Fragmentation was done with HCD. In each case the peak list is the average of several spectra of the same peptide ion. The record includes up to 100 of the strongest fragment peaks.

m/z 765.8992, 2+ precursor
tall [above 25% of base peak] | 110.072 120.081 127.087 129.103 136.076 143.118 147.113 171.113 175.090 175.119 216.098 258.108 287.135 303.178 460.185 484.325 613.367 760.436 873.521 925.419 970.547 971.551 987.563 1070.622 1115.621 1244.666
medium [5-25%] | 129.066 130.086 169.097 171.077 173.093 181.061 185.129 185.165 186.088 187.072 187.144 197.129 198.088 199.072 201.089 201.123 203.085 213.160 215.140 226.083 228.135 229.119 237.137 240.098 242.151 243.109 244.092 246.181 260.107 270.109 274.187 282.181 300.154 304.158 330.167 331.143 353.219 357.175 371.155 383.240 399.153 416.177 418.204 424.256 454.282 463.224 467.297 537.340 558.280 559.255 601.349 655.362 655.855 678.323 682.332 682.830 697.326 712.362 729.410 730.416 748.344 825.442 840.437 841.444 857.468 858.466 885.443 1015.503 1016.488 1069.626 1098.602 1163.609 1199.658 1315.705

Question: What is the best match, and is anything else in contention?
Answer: TNAEQNLFEPIVR (99%)

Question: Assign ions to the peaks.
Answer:
484.33 y4
760.44 y6
216.10 b2
175.12 y1
987.56 y8
287.14 b3
1115.62 y9
873.52 y7
613.37 y5
120.08 imm F
1244.67 y10
1315.71 y11
416.18 b4
199.07 b2-NH3
1098.60 y9-NH3
270.11 b3-NH3
274.19 y2
198.09 b2-H2O
399.15 b4-NH3
467.30 y4-NH3

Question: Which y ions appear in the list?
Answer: y1, y2, y4, y5, y6, y7, y8, y9, y10 and y11.

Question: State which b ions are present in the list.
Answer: b2, b3 and b4.